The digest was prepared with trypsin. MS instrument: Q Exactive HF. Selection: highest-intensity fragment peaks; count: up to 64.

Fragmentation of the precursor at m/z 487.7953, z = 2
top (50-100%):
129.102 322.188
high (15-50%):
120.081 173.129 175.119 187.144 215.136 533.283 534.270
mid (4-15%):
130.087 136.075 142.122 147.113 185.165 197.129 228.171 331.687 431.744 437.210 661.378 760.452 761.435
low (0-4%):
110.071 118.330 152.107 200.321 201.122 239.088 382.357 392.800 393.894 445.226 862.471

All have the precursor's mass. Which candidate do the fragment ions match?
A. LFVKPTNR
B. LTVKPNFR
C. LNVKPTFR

Answer: B

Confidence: secure, 99%
Annotated peaks:
- F immonium, 120.081
- int TV-CO, 173.129
- y1, 175.119
- a2, 187.144
- b2-H2O, 197.129
- int TV, 201.122
- b2, 215.136
- int VK, 228.171
- y2, 322.188
- y4, 533.283
- y5, 661.378
- y6, 760.452